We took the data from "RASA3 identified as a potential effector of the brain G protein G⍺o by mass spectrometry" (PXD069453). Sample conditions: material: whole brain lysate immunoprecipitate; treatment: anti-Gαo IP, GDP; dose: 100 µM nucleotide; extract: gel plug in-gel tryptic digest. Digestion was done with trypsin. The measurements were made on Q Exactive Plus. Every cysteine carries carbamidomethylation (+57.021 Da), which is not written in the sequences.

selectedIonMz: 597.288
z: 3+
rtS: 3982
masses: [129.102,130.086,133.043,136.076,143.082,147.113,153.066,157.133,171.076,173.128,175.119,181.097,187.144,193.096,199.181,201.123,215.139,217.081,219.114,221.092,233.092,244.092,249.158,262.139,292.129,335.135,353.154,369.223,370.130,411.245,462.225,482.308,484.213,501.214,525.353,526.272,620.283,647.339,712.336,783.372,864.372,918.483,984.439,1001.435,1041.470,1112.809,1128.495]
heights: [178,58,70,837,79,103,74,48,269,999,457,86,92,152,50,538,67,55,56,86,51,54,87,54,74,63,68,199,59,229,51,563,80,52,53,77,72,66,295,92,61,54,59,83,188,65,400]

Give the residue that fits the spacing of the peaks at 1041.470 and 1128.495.
The spacing of 87.025 matches serine (S), whose residue mass is 87.032.

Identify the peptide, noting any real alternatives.
SLLGYQSGGGSAGEDHVR
Match confidence: 0.99
Other possibilities: -

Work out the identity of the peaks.
immonium Y (136.08), a2 (173.13), y1 (175.12), int. GY-CO (193.10), b2 (201.12), int. GY (221.09), int. YQ (292.13), y3 (411.25), y10-NH3^2 (484.21), y4 (526.27), y6 (712.34), y7 (783.37), y10 (984.44), y11 (1041.47), y12 (1128.50)